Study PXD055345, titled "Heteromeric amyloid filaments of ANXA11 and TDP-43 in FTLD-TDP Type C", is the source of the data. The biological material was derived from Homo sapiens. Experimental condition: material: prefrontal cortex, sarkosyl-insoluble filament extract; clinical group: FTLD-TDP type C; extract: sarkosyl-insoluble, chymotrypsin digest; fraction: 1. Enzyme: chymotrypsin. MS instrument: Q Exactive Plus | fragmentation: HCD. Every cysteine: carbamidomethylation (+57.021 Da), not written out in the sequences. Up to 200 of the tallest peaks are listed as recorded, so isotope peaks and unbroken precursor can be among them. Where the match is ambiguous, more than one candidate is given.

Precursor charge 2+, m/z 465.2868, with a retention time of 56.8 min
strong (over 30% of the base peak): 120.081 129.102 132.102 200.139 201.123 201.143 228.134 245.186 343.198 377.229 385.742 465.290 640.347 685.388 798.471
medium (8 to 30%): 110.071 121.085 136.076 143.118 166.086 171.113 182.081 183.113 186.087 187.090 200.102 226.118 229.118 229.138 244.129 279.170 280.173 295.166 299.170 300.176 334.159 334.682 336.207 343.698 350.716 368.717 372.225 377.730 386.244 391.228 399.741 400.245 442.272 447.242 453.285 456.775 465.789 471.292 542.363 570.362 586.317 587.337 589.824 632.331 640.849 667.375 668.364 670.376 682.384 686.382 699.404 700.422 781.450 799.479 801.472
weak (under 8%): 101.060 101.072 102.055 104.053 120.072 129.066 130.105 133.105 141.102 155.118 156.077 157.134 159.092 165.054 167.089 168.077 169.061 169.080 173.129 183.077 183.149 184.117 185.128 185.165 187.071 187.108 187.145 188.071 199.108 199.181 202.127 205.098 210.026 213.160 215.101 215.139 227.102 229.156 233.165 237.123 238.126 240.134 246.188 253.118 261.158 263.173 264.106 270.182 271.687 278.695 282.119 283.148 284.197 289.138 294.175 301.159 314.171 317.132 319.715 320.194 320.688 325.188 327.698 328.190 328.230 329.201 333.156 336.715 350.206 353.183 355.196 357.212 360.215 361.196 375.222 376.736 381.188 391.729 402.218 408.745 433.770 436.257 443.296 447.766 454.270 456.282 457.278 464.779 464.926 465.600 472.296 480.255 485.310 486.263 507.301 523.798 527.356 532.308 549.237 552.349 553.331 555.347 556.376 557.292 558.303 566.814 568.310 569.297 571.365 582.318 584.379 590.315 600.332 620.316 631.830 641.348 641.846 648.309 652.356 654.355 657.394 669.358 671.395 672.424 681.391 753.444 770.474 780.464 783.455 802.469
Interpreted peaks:
y_1: 132.102
y_2: 245.186
y_3: 360.215
y_7: 801.472
b_2: 244.129
b_3: 372.225
b_4: 471.292
b_5: 570.362
b_6: 685.388
b_6^2: 343.198
b_7: 798.471
b_7^2: 399.741
y_7-18: 783.455
b_2-18: 226.118
b_2-17: 227.102
b_3-17: 355.196
b_4-18: 453.285
b_4-17: 454.270
b_5-18: 552.349
b_5-17: 553.331
b_6-18: 667.375
b_6-17: 668.364
b_6-17^2: 334.682
b_7-18: 780.464
b_7-17: 781.450
b_7-17^2: 391.228
a_4: 443.296
a_5: 542.363
a_6: 657.394
a_7: 770.474
parent-18^2: 456.282
parent-17^2: 456.775
parent^2: 465.290
VVD internal: 314.171
y_1 M+1: 133.105
y_2 M+1: 246.188
b_6^2 M+1: 343.698
b_7-17^2 M+1: 391.729
b_7^2 M+1: 400.245
parent-17^2 M+1: 457.278
parent^2 M+1: 465.789
b_4 M+1: 472.296
b_5 M+1: 571.365
b_7 M+1: 799.479
y_7 M+1: 802.469
Likeliest peptide: KDKVVDLL
Match probability: 0.99
Mods: none; Intensity explained: 33%; Cleavages seen: 7 of 7; Measured neutral mass: 928.559 Da; Order not fixed by the main ion series: none